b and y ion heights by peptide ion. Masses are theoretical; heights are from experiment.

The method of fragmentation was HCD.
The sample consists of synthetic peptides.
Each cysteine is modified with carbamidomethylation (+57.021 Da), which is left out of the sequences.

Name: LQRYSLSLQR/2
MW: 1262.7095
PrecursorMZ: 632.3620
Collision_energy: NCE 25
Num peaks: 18
175.119 100 y1
242.150 39 b2
303.178 7 y2
381.219 13 b6++
398.251 33 b3
481.277 10 b8++
503.294 12 y4
511.791 17 y8++
545.306 8 b9++
575.820 17 y9++
616.378 9 y5
648.346 8 b5
703.410 23 y6
761.430 20 b6
848.462 25 b7
866.473 58 y7
961.547 36 b8
1089.605 77 b9

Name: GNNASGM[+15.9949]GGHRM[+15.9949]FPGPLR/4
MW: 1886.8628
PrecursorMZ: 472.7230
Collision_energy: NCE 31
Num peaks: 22
172.072 44 b2
175.119 49 y1
193.132 3 y3++
270.169 21 y5++
286.115 12 b3
385.256 17 y3
414.217 12 y11+++
442.277 21 y4
463.229 28 y12+++
482.236 84 y13+++
495.271 21 y8++
511.247 88 y14+++
534.926 28 y15+++
539.330 95 y5
563.801 15 y9++
592.311 21 y10++
620.822 100 y11++
686.398 14 y6
694.340 18 y12++
722.850 38 y13++
766.366 39 y14++
833.434 6 y7

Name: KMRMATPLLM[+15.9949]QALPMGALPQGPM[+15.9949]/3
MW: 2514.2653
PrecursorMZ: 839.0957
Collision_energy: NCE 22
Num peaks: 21
166.053 4 y1
263.106 43 y2
320.127 36 y3
448.186 2 y4
465.257 4 b8++
521.799 3 b9++
545.239 60 y5
595.316 4 b10++
658.323 4 y6
659.346 3 b11++
694.864 11 b12++
719.369 4 b6
751.406 42 b13++
865.453 3 b15++
893.964 3 b16++
929.482 15 b17++
986.024 100 b18++
1014.475 21 y10
1034.551 2 b19++
1098.580 47 b20++
1127.091 37 b21++

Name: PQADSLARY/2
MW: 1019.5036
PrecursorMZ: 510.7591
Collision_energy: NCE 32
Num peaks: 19
182.081 3 y1
226.119 67 b2
297.156 12 b3
305.171 1 y5++
338.182 4 y2
362.685 1 y6++
409.219 14 y3
412.183 6 b4
420.222 4 b8++
462.233 2 y8++
499.215 1 b5
522.303 8 y4
609.336 42 y5
612.299 1 b6
683.336 1 b7
724.362 28 y6
795.400 100 y7
839.437 1 b8
923.458 45 y8

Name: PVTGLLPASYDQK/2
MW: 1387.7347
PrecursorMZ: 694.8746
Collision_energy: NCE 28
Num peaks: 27
147.113 4 y1
197.128 53 b2
275.171 13 y2
298.176 24 b3
355.198 17 b4
390.198 5 y3
404.695 1 y7++
461.237 2 y8++
468.282 40 b5
553.262 4 y4
581.366 38 b6
596.814 2 y11++
640.294 6 y5
646.348 1 y12++
678.419 1 b7
711.331 3 y6
749.456 1 b8
808.384 100 y7
836.488 1 b9
921.468 27 y8
999.551 1 b10
1034.552 5 y9
1091.573 14 y10
1114.578 3 b11
1192.621 43 y11
1242.636 1 b12
1291.689 4 y12

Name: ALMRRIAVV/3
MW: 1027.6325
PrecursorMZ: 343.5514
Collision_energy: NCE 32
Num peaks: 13
118.086 81 y1
185.128 21 b2
217.155 3 y2
314.689 100 b5++
371.231 52 b6++
406.750 85 b7++
422.763 18 y7++
456.284 6 b8++
472.270 4 b4
479.305 17 y8++
628.371 8 b5
741.455 3 b6
812.492 15 b7

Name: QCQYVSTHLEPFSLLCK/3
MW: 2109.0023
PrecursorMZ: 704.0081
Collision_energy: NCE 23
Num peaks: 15
147.113 3 y1
289.096 11 b2
307.143 4 y2
432.736 26 y7++
502.716 5 b8++
622.329 12 y10++
623.780 15 b10++
672.853 11 y11++
716.369 100 y12++
765.903 56 y13++
847.435 66 y14++
864.465 47 y7
911.464 35 y15++
991.479 4 y16++
993.507 11 y8

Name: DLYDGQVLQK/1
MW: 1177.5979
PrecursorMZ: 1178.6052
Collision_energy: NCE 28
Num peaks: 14
229.118 14 b2
275.171 17 y2
388.255 61 y3
392.182 24 b3
487.324 34 y4
507.209 15 b4
564.230 12 b5
672.404 80 y6
692.289 74 b6
787.431 32 y7
791.357 100 b7
904.441 42 b8
950.494 17 y8
1063.578 21 y9